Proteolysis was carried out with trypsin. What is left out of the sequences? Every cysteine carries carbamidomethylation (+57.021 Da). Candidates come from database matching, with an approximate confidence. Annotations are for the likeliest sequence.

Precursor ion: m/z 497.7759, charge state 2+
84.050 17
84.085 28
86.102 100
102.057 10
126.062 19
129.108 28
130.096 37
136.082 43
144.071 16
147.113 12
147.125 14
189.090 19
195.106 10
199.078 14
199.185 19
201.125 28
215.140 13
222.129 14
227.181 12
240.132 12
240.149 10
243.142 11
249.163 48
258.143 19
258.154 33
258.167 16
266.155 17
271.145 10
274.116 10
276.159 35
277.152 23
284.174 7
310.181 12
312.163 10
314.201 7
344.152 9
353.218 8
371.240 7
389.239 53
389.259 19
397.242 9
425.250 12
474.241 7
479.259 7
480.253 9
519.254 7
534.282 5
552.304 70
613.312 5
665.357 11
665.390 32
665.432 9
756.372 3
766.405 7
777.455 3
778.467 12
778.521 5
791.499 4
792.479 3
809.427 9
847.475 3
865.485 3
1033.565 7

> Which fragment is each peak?
y1 147.113 | y2 276.159 | y3 389.239 | y4 552.304 | y5 665.390 | y6 778.467 | y7 865.485 | y2-H2O 258.143 | y4-H2O 534.282 | y7-H2O 847.475 | b3-H2O 312.163 | a1 102.057 | a2 189.090

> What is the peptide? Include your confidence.
ESILYLEK - 99%

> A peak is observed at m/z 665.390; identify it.
m/z 665.390 = y5; the last 5 residues (LYLEK), charge 1+.

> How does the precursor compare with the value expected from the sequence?
The calculated m/z equals 497.7764; accordingly, the error equals -1.0 ppm.

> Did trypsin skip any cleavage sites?
No missed cleavages.

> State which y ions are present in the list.
y1, y2, y3, y4, y5, y6 and y7.